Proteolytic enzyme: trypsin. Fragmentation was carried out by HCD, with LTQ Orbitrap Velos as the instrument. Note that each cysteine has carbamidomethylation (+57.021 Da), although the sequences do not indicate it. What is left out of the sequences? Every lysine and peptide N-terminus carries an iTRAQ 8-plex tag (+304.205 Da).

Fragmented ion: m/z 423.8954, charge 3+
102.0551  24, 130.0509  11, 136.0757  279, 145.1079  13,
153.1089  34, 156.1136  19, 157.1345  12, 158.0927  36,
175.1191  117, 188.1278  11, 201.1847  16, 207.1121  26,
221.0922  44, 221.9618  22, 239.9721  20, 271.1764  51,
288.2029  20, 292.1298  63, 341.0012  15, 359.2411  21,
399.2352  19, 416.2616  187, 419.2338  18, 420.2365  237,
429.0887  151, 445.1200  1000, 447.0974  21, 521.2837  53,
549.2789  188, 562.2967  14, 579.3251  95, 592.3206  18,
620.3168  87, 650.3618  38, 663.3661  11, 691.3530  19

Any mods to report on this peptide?
No modification to report.

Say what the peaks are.
immonium E (102.0551) | immonium Y (136.0757) | y1-NH3 (158.0927) | y1 (175.1191) | internal YG (221.0922) | y2-NH3 (271.1764) | y2 (288.2029) | internal AYG (292.1298) | y3 (359.2411) | y4-NH3 (399.2352) | y4 (416.2616) | b1 (420.2365) | a2 (521.2837) | b2 (549.2789) | y5-NH3 (562.2967) | y5 (579.3251) | a3 (592.3206) | b3 (620.3168) | y6 (650.3618) | a4 (663.3661) | b4 (691.3530)

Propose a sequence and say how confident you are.
DEAAYGALR
Posterior probability: 99%

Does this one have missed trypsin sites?
Missed cleavages: none.

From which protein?
Proteasome activator complex subunit 2 (Psme2, Q63798, Rattus norvegicus), residues 194 to 202; the same sequence is also encoded elsewhere (other genes: 1).